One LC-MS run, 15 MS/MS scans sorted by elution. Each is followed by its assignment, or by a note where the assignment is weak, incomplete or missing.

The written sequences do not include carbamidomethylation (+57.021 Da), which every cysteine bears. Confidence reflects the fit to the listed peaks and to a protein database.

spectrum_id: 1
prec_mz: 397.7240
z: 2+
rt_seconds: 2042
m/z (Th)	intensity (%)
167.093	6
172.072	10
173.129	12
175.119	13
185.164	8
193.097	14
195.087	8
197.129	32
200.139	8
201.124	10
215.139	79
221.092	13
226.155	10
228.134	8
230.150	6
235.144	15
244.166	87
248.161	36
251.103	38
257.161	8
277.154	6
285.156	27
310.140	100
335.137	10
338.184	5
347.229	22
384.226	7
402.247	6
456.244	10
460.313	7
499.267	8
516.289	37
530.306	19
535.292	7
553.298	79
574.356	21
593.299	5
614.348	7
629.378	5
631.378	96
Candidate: YGNIVTK
Confidence: almost certain, 99%
PTMs: none
Bond coverage: 5 of 6
Order taken from the database: T6-K7
Assignments:
193.10 a2
221.09 b2
230.15 y2-H2O
248.16 y2
285.16 int. GNI
335.14 b3
347.23 y3
384.23 int. GNIV
460.31 y4
574.36 y5
614.35 y6-NH3
631.38 y6

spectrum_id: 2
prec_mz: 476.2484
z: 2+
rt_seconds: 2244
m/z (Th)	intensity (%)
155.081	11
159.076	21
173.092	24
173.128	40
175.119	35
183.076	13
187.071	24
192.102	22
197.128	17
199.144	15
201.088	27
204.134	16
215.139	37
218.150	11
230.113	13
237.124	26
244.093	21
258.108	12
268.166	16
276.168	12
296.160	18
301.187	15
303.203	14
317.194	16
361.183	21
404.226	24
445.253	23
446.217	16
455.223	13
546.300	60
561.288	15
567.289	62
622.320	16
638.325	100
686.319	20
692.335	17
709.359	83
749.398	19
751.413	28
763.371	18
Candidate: EAIAYQTR
Confidence: almost certain, 99%
PTMs: none
Bond coverage: 6 of 7
Order taken from the database: E1-A2
Assignments:
173.09 a2
175.12 y1
183.08 b2-H2O
201.09 b2
276.17 y2
296.16 b3-H2O
404.23 y3
567.29 y4
638.33 y5
751.41 y6

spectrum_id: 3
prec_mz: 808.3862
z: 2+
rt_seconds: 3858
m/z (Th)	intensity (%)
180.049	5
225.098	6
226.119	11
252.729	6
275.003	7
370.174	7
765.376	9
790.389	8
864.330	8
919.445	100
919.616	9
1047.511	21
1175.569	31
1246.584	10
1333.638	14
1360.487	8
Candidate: GPQSAGAQPGPICYGR
Confidence: highly likely, 90%
PTMs: only the fixed ones
Bond coverage: 6 of 15
Order taken from the database: G1-Q3, G6-A7, P9-G10, P11-R16
Assignments:
226.12 int. PQ
370.17 b4
765.38 y6
919.45 y8
1047.51 y9
1175.57 y11
1333.64 y13

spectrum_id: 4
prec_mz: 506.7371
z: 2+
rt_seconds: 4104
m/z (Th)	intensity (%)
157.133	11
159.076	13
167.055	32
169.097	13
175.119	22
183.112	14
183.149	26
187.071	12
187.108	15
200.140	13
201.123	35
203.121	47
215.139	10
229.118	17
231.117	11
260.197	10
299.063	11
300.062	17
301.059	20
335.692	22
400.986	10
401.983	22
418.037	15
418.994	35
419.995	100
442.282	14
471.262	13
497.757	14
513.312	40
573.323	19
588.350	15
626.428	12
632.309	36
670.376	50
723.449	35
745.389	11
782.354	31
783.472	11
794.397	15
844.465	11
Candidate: unknown

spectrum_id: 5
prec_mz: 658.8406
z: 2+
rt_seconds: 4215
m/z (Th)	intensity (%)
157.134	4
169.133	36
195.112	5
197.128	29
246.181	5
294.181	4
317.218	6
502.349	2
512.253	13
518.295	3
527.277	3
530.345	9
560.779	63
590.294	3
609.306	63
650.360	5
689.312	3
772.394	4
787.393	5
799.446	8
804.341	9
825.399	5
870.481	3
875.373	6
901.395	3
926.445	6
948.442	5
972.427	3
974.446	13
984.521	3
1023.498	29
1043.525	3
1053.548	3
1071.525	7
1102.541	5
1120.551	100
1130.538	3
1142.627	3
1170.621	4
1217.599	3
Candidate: VPPPTTYEDAVK
Confidence: almost certain, 99%
PTMs: none
Bond coverage: 7 of 11
Order taken from the database: T6-D9, V11-K12
Assignments:
169.13 a2
195.11 int. PP
197.13 b2
246.18 y2
294.18 b3
317.22 y3
512.25 y9++
560.78 y10++
609.31 y11++
689.31 int. PPTTYE
825.40 y7
926.45 y8
1023.50 y9
1102.54 y10-H2O
1120.55 y10
1217.60 y11

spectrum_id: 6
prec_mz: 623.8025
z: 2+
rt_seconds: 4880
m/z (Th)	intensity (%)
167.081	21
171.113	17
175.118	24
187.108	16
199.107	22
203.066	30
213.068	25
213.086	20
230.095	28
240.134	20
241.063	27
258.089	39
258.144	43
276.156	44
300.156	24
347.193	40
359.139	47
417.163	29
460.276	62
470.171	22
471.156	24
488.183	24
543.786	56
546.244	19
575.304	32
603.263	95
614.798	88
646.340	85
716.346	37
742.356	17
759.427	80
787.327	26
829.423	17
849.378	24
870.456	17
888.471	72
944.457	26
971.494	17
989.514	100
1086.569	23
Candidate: CPTELADLAEK
Confidence: almost certain, 99%
PTMs: only the fixed ones
Bond coverage: 9 of 10
Order taken from the database: E10-K11
Assignments:
171.11 int. PT-CO
199.11 int. PT
230.10 a2
258.09 b2
258.14 y2-H2O
276.16 y2
300.16 int. LAD
347.19 y3
359.14 b3
460.28 y4
470.17 b4-H2O
488.18 b4
543.79 y10++
575.30 y5
614.80 p-H2O++
646.34 y6
759.43 y7
787.33 b7
870.46 y8-H2O
888.47 y8
971.49 y9-H2O
989.51 y9
1086.57 y10

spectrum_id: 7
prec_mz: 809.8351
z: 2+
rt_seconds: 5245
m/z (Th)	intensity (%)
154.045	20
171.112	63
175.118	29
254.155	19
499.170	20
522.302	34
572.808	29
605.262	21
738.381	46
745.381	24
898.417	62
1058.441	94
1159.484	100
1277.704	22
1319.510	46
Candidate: GLECTCCSESFIR
Confidence: almost certain, 99%
PTMs: only the fixed ones
Bond coverage: 8 of 12
Order taken from the database: G1-L2, S8-E9, S10-I12
Assignments:
171.11 b2
175.12 y1
522.30 y4
738.38 y6
898.42 y7
1058.44 y8
1159.48 y9
1319.51 y10

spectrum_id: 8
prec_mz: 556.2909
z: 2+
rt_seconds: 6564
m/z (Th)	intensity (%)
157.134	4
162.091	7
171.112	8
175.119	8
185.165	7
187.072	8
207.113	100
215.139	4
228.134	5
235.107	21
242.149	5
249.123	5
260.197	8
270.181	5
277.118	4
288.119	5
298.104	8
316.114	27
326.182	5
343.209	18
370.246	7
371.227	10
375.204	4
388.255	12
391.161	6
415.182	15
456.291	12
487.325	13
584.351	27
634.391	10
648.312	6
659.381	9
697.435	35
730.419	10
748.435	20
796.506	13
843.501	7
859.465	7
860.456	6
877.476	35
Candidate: SFENFVQLK
Confidence: almost certain, 99%
PTMs: none
Bond coverage: 6 of 8
Order taken from the database: S1-F2, L8-K9
Assignments:
207.11 a2
228.13 int. VQ
235.11 b2
242.15 int. QL
249.12 int. FE-CO
260.20 y2
277.12 int. FE
370.25 y3-H2O
371.23 y3-NH3
375.20 int. FVQ
388.26 y3
391.16 int. FEN
487.33 y4
634.39 y5
748.44 y6
859.47 y7-H2O
860.46 y7-NH3
877.48 y7

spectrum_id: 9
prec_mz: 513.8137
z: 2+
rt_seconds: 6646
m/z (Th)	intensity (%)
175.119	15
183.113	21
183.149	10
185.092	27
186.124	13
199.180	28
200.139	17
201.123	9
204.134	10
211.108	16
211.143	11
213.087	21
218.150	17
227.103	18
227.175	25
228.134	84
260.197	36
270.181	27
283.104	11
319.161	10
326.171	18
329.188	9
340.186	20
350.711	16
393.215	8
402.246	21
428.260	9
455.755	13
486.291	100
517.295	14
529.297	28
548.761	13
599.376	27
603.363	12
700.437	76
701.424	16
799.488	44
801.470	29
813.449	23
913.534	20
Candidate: LNVTLPELK
Confidence: almost certain, 99%
PTMs: none
Bond coverage: 6 of 8
Order taken from the database: P6-E7, L8-K9
Assignments:
183.11 int. VT-H2O
183.15 int. LP-CO
200.14 a2
201.12 int. VT
211.11 b2-NH3
211.14 int. LP
227.10 int. PE
228.13 b2
260.20 y2
340.19 int. LPE
350.71 y6++
486.29 y4
599.38 y5
799.49 y7
913.53 y8

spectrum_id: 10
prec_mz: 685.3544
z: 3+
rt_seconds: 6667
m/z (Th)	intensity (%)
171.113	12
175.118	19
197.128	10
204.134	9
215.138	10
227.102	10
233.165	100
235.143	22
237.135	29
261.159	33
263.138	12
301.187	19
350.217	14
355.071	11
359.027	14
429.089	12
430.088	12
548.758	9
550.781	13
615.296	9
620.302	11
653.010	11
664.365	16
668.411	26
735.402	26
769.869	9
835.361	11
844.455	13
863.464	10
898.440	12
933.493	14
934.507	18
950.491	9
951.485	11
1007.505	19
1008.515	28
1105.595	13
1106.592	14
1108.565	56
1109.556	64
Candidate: KELEDVHMNIEAELINR via the M+1 peak
Confidence: about even, 60%
Close rivals: something else (about even, 40%)
Assignments:
175.12 y1
548.76 b9++
615.30 b5
769.87 b13++
844.46 y7
898.44 y15++

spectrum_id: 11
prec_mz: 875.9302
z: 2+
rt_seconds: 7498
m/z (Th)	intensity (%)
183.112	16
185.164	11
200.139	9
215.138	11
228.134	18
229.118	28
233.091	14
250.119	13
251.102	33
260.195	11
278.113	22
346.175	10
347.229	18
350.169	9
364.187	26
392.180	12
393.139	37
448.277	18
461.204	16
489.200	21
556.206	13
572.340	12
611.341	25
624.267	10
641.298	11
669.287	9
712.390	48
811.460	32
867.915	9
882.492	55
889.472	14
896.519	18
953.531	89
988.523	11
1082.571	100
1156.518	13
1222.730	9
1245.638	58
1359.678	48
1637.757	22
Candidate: IN(+0.98)YNYEAAVTYTSLK
Confidence: highly likely, 95%
PTMs: deamidation on N2
Bond coverage: 13 of 14
Order taken from the database: L14-K15
Assignments:
229.12 b2
250.12 int. YN-CO
260.20 y2
278.11 int. YN
347.23 y3
364.19 a3
392.18 b3
393.14 int. N(+0.98)YN
448.28 y4
489.20 b4-NH3
556.21 int. N(+0.98)YNY
611.34 y5
669.29 b5
712.39 y6
811.46 y7
882.49 y8
953.53 y9
1082.57 y10
1245.64 y11
1359.68 y12
1637.76 y14

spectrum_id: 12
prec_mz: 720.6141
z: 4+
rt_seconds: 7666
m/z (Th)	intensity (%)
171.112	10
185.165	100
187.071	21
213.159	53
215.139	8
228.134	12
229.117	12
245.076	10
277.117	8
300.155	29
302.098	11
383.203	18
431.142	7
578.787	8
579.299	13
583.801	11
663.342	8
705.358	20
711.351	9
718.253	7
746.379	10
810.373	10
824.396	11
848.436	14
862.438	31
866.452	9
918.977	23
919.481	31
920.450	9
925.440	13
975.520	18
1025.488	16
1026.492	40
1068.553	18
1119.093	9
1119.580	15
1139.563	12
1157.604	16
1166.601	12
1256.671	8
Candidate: IVADDETGEILGCHIVGPHAGELIHQV
Confidence: highly likely, 90%
PTMs: only the fixed ones
Bond coverage: 9 of 26
Order taken from the database: I1-V2, A3-E6, G8-E9, G12-I15, G17-I24, H25-V27
Assignments:
171.11 int. VA
185.17 a2
187.07 int. AD
213.16 b2
228.13 y2-H2O
229.12 y2-NH3
245.08 int. DE
300.16 int. GEI
302.10 int. ADD
383.20 y3
431.14 int. ADDE
579.30 y11++
746.38 y21+++
862.44 y16++
918.98 y17++
919.48 y17++ M+1
975.52 y18++
1068.55 y20++
1157.60 y11
1256.67 y12

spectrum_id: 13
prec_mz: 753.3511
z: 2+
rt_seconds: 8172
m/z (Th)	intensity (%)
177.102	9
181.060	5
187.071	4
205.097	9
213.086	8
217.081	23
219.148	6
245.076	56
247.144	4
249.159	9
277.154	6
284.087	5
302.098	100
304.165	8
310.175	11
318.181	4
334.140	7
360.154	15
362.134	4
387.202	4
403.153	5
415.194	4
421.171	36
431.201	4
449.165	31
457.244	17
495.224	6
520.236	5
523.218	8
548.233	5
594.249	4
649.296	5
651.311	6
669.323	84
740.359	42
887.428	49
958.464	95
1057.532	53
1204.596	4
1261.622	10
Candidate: DEGFVAFAPDFYK
Confidence: almost certain, 99%
PTMs: none
Bond coverage: 9 of 12
Order taken from the database: D1-E2, P9-D10, Y12-K13
Assignments:
177.10 int. GF-CO
187.07 int. EG
205.10 int. GF
213.09 int. PD
217.08 a2
219.15 int. FV-CO
245.08 b2
247.14 int. FV
284.09 b3-H2O
302.10 b3
304.17 int. GFV
310.18 y2
318.18 int. FVA
334.14 int. EGF
360.15 int. PDF
387.20 int. AFAP
421.17 a4
449.17 b4
457.24 y3
520.24 a5
523.22 int. PDFY
548.23 b5
651.31 y5-H2O
669.32 y5
740.36 y6
887.43 y7
958.46 y8
1057.53 y9
1204.60 y10
1261.62 y11

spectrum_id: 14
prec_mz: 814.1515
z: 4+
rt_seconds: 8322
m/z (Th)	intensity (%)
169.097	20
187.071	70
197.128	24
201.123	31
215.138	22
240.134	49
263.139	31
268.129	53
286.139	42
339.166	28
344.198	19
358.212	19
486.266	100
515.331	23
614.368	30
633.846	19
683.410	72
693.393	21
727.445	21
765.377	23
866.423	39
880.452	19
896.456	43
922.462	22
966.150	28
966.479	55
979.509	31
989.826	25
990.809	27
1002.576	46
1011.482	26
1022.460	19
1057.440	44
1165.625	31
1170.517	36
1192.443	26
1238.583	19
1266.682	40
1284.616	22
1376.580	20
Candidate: EGVAGGEGVEHMIEVSYEITYFQLKPQNK via the M+1 peak
Confidence: highly likely, 90%
PTMs: none
Bond coverage: 10 of 28
Order taken from the database: E1-G2, G5-H11, M12-I19, F22-Q23, P26-K29
Assignments:
187.07 b2
197.13 int. IT-H2O
215.14 int. IT
268.13 b3-H2O
286.14 b3
339.17 b4-H2O
486.27 y4
614.37 y5
633.85 y10++
727.45 y6
966.15 y25+++
966.48 y25+++ M+1
989.83 y26+++
1002.58 y8
1022.46 b11
1165.63 y9
1266.68 y10

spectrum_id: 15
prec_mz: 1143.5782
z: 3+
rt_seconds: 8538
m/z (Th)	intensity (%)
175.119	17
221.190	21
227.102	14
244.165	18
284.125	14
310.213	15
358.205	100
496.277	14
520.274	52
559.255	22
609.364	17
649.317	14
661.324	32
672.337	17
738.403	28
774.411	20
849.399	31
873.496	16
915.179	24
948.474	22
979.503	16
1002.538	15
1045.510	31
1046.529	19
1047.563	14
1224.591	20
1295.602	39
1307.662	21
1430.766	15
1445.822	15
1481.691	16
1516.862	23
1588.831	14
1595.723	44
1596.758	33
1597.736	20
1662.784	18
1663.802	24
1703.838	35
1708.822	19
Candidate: ADPVLLEPIMEVEVETPEKYVGDVIGDLNSR via the M+2 peak
Confidence: highly likely, 90%
PTMs: none
Bond coverage: 8 of 30
Order taken from the database: A1-P3, V4-L5, P8-K19, Y20-V24, G26-S30
Assignments:
175.12 y1
284.13 b3
310.21 int. PVL
496.28 b5
520.27 int. EKYV
609.36 b6
661.32 y6
738.40 b7
774.41 y7
1307.66 y12

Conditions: The sample analysed here came from Aquifex aeolicus. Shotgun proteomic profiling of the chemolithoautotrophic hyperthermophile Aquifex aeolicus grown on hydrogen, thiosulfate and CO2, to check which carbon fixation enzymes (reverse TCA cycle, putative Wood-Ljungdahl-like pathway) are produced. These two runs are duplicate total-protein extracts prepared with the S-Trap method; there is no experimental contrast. Protein digestion was performed with trypsin. MS instrument: Q Exactive | fragmentation: HCD.